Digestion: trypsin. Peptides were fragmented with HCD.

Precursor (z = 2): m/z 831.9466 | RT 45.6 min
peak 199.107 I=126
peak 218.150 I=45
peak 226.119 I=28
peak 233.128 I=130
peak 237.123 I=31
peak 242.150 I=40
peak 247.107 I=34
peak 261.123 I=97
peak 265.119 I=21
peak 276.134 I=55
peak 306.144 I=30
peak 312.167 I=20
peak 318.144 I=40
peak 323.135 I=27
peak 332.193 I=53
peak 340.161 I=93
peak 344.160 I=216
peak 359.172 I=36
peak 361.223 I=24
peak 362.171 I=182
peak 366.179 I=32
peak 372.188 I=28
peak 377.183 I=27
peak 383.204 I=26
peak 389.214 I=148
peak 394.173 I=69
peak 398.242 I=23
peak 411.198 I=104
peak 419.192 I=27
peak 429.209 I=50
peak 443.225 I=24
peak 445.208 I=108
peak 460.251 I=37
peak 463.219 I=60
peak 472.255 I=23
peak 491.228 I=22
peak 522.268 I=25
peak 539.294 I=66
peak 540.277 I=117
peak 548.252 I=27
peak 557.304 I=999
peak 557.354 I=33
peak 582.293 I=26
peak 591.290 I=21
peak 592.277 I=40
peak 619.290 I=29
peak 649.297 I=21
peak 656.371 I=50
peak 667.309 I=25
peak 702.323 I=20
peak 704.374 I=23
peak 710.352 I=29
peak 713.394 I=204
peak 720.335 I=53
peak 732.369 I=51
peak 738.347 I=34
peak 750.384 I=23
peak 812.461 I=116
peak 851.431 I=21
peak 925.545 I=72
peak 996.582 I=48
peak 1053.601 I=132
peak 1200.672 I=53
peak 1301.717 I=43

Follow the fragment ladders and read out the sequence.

From precursor m/z 831.9466 and charge 2+, the neutral mass comes to 1661.879 Da.

y ladder, starting at 19.018 for water plus a proton, read from the C-terminus:
y2 218.150: +199.132 = tentatively A + K, order unknown
y3 332.193: +114.043 = N
y4 389.214: +57.021 = G
y5 460.251: +71.037 = A
y6 557.304: +97.053 = P
y7 656.371: +99.067 = V
y8 713.394: +57.023 = G
y9 812.461: +99.067 = V
y10 925.545: +113.084 = L/I
y11 996.582: +71.037 = A
y12 1053.601: +57.019 = G
y13 1200.672: +147.071 = F
y14 1301.717: +101.045 = T
From: last y ion; to: whole peptide (MH+); difference: 361.17 = a gap of unknown composition

The b ladder begins at 1.007 (a proton) and is read from the N-terminus:
b2 199.107: +198.100 = tentatively P + T, order unknown
b3 362.171: +163.064 = Y
b4 463.219: +101.048 = T
b6 667.309: +204.090 = tentatively F + G, order unknown
b7 738.347: +71.038 = A
b8 851.431: +113.084 = L/I

Combined: (198.100 Da)YTFGALVGVPAGN(199.132 Da). These steps give only the mass of each gap. L = Leu or Ile.

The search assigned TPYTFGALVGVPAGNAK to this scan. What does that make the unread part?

- TP: calculated 198.100, observed 198.100
- AK: calculated 199.132, observed 199.132
The peptide's calculated mass is 1661.878 Da.

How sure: 99%
Peak annotations:
218.15: y2
332.19: y3
389.21: y4
460.25: y5
557.30: y6
656.37: y7
713.39: y8
812.46: y9
925.55: y10
996.58: y11
1053.60: y12
1200.67: y13
1301.72: y14
199.11: b2
362.17: b3
463.22: b4
667.31: b6
738.35: b7
851.43: b8
372.19: y4-NH3
443.23: y5-NH3
540.28: y6-NH3
344.16: b3-H2O
445.21: b4-H2O
592.28: b5-H2O
649.30: b6-H2O
720.34: b7-H2O
710.35: a7
226.12: int PAG
233.13: int PY-CO
237.12: int YT-CO
242.15: int GAL
247.11: int YT-H2O
261.12: int PY
265.12: int YT
276.13: int FGA
306.14: int TFG
340.16: int PAGN
377.18: int TFGA
411.20: int PAGNA